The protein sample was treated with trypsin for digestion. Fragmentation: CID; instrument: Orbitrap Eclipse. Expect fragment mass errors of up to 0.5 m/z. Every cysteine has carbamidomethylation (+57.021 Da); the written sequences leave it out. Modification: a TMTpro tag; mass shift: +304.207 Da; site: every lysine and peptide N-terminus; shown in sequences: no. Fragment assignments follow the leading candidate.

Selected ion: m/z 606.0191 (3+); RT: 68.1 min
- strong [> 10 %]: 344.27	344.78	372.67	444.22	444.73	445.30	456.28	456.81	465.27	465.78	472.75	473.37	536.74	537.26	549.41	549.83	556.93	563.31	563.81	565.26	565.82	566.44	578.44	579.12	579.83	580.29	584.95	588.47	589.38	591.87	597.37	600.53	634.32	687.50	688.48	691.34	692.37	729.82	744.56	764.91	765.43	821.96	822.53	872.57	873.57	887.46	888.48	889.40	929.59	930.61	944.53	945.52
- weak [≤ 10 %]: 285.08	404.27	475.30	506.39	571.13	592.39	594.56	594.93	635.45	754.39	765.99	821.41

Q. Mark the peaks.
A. 465.27 [b7++] | 588.47 [b3] | 444.22 [y8++] | 887.46 [y8] | 472.75 [y9++] | 691.34 [y6] | 687.50 [b4] | 872.57 [b6] | 821.96 [b14++] | 929.59 [b7] | 688.48 [b4 iso1] | 944.53 [y9] | 565.26 [y11++] | 873.57 [b6 iso1] | 589.38 [b3 iso1] | 744.56 [b5] | 634.32 [y5] | 563.31 [b9++] | 537.26 [y10++] | 764.91 [b13++] | 591.87 [b10++] | 506.39 [y4] | 475.30 [b2] | 404.27 [b1] | 635.45 [y5 iso1]

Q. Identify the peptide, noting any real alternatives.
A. VAIVGQGPVGQM[Oxidation]ALR (confident)

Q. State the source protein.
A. Putative Zinc-containing dehydrogenase (KY5_6962, A0A291QJI8), residues 187 to 201.

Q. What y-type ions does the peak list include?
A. y4, y5, y6, y8, y9, y10 and y11.

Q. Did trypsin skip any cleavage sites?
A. No missed cleavages.

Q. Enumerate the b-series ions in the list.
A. b1, b2, b3, b4, b5, b6, b7, b9, b10, b13 and b14.